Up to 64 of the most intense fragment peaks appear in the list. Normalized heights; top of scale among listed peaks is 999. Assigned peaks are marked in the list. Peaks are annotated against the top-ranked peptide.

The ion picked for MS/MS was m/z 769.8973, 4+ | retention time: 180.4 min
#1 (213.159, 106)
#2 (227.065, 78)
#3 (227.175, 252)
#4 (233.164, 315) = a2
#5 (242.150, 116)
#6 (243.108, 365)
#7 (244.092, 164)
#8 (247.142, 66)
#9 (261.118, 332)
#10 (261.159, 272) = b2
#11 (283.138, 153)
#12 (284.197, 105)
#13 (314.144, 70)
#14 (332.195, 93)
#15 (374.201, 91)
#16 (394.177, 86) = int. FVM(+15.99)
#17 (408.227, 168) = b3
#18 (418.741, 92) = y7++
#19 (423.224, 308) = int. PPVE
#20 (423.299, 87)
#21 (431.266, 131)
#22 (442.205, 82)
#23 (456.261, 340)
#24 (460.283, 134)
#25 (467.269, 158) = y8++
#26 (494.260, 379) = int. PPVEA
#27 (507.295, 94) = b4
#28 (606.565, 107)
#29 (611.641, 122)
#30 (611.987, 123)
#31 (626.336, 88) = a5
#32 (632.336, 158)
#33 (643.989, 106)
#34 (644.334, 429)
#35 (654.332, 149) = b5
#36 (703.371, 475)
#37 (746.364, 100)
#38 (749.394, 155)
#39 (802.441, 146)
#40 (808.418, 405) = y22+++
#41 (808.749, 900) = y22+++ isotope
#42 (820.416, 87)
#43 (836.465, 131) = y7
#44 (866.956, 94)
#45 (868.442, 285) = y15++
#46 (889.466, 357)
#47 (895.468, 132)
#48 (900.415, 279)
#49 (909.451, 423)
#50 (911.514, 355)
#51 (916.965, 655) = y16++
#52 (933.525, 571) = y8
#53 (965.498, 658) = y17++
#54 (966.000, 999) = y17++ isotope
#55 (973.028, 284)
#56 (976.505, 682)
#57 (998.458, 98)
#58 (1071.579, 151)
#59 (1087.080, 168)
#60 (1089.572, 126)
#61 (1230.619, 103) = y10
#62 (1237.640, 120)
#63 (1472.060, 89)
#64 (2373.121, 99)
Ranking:
1. FIFVM(+15.99)PPVEAPPPSLHAC(+57.02)HPPPWLAPR (good, 90%)
Mods: oxidation on M5 and carbamidomethylation on C18; Molecular formula: C147H214N36O33S2; Theoretical neutral mass: 3075.5615 Da; Explained intensity: 45%; Source protein: Helicase SRCAP (SRCAP, Q6ZRS2); Position in protein: 1976-2002; Organism: Homo sapiens; Precursor neutral mass: 3075.560 Da; Residues whose order the peaks leave open: F1-I2, P6-A10, P13-A17, C18-H19, P21-R27

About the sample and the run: The sample was taken from Homo sapiens. Proteolysis was carried out with trypsin. The experiment used HCD for fragmentation.